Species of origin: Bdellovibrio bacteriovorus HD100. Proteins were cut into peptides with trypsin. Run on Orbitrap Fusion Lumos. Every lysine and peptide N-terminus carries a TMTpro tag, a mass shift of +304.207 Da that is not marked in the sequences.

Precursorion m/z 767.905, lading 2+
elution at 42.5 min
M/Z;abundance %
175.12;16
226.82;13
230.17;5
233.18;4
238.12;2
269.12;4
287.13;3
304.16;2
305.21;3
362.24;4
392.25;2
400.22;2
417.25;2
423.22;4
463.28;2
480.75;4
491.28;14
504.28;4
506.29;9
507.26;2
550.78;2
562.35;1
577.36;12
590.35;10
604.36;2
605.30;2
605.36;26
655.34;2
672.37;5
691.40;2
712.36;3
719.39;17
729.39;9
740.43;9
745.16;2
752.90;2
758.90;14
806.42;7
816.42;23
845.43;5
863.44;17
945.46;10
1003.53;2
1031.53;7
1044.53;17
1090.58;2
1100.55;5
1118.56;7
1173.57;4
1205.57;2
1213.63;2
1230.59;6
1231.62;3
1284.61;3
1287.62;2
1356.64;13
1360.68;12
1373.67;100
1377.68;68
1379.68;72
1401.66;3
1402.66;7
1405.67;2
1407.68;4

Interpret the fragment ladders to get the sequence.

Neutral precursor mass: 1533.795 Da, from m/z 767.905 at charge 2+.

Here is the y series, read from the C-terminus and starting from water plus a proton (19.018):
y1 175.12: +156.10 = R
y2 304.16: +129.04 = E
y3 417.25: +113.09 = L/I
y4 504.28: +87.03 = S
y6 672.37: +168.09 = a gap (could be A + P, in either order)
y7 729.39: +57.02 = G
y8 816.42: +87.03 = S
y9 945.46: +129.04 = E
y10 1044.53: +99.07 = V
y11 1173.57: +129.04 = E
Delta (MH+ - last y): 361.23 = G with the terminal +304.21

b ions read from the N-terminal end; the starting point is a proton (1.007):
b1 362.24: +361.23 = G with the terminal +304.21
b2 491.28: +129.04 = E
b3 590.35: +99.07 = V
b4 719.39: +129.04 = E
b5 806.42: +87.03 = S
b6 863.44: +57.02 = G
b8 1031.53: +168.09 = a gap (could be A + P, in either order)
b9 1118.56: +87.03 = S
Last b -> MH+ - H2O (whole peptide): 398.23 = residues left unassigned

Partial sequence: GEVESG[168.09 Da]SLER. L = Leu or Ile.

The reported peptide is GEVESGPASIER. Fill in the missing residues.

PA accounts for the 168.09 gap (calc. 168.090).
Calculated mass 1533.796 Da; observed 1533.795 Da.

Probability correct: 99%
Peak labels:
m/z 175.12: y1
m/z 287.13: y2-NH3
m/z 304.16: y2
m/z 305.21: tag ion
m/z 362.24: b1
m/z 400.22: y3-NH3
m/z 417.25: y3
m/z 463.28: a2
m/z 491.28: b2
m/z 504.28: y4
m/z 562.35: a3
m/z 590.35: b3
m/z 655.34: y6-NH3
m/z 672.37: y6
m/z 691.40: a4
m/z 712.36: y7-NH3
m/z 719.39: b4
m/z 729.39: y7
m/z 758.90: prec-H2O(2+)
m/z 806.42: b5
m/z 816.42: y8
m/z 845.43: b6-H2O
m/z 863.44: b6
m/z 945.46: y9
m/z 1003.53: a8
m/z 1031.53: b8
m/z 1044.53: y10
m/z 1090.58: a9
m/z 1100.55: b9-H2O
m/z 1118.56: b9
m/z 1173.57: y11
m/z 1213.63: b10-H2O